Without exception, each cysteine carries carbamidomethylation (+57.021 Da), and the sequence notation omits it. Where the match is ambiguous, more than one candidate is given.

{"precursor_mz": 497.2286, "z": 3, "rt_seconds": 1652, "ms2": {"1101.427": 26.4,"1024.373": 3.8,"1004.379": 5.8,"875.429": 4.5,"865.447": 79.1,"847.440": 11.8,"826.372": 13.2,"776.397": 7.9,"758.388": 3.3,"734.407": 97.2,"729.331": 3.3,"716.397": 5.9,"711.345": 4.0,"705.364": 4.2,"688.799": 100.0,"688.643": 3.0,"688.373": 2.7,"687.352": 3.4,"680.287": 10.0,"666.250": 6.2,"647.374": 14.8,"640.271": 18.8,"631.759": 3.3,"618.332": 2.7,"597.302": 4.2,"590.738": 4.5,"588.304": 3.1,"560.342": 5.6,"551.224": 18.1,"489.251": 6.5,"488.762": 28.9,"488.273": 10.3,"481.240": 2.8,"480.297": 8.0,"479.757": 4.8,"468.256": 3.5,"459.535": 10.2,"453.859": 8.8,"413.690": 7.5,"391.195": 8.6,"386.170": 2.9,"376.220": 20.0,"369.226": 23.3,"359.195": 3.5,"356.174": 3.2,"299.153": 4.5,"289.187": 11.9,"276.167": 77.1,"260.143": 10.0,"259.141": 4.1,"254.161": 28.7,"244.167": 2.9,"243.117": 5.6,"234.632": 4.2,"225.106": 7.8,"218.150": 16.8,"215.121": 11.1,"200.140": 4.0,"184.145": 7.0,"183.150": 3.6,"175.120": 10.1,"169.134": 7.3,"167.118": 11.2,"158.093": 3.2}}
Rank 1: IPVRDENDCDTR
Match probability: 0.99
Alternatives: -
Mods: only the fixed ones; Formula: C58H96N20O24S; Calculated mass: 1488.6627 Da; Precursor error: +0.8 ppm; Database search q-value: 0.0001; Observed mass: 1488.664 Da
Peak assignments:
175.12	y1 +R
276.17	y2 +T
391.20	y3 +D
551.22	y4 +C
666.25	y5 +D
1024.37	y8 +DEN
590.74	y9++ +R
640.27	y10++ +V
688.80	y11++ +P
459.54	y11+++
158.09	y1-NH3
259.14	y2-NH3
631.76	y10-NH3++
680.29	y11-NH3++
183.15	a2
468.26	PVRD internal
597.30	PVRDE internal
711.35	PVRDEN internal
Another precursor seems to contribute: KMSSALSAAK (2+, m/z 497.27): y2 218.15, b2 260.14, y3 289.19, y4 376.22, y6 560.34, b6 618.33, y7 647.37, b7 705.36, y8 734.41, b8 776.40, b9 847.44, y9 865.45

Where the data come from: Organism of origin: Bombyx mori. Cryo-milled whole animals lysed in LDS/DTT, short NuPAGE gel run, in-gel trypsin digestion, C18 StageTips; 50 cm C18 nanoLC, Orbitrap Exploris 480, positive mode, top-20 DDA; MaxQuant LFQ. Recorded for this sample: material: whole animal; time: pupa, day 3 post-pupation; stage: pupa. The sample was digested using trypsin. These are HCD spectra acquired on Orbitrap Exploris 480.